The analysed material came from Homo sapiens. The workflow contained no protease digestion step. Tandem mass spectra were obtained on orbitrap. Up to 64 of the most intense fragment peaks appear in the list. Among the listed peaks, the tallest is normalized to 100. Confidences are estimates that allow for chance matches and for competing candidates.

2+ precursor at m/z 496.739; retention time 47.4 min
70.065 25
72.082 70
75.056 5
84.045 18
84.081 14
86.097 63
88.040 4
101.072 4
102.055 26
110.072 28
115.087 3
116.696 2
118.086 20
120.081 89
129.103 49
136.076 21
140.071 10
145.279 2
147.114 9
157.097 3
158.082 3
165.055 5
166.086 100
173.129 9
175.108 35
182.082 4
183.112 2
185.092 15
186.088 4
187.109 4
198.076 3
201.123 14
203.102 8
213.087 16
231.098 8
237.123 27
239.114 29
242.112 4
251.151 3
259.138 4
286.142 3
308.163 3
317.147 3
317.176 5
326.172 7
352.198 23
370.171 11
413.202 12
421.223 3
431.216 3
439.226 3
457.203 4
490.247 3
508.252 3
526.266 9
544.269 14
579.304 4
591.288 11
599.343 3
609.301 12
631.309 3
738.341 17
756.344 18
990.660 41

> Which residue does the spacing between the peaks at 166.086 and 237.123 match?
The residue mass of alanine (A) is 71.037, which matches the gap of 71.037.

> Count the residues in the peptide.
Length: 9 residues.

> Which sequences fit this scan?
THLSSTEAF
Confidence: very strong

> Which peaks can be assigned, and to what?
{"84.045": "E-18 immonium", "86.097": "L/I immonium", "102.055": "E immonium", "110.072": "H immonium", "120.081": "F immonium", "166.086": "y1", "173.129": "int LS-28", "183.112": "int LS-18", "201.123": "int LS", "203.102": "int TE-28", "213.087": "int TE-18", "231.098": "int TE", "237.123": "y2", "239.114": "b2", "251.151": "int HL", "352.198": "b3", "421.223": "b4-18", "439.226": "b4", "508.252": "b5-18", "526.266": "b5", "609.301": "b6-18", "738.341": "b7-18"}

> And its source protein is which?
Proteasome assembly chaperone 1 (PSMG1, O95456), residues 112 to 120.

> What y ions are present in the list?
y1 and y2.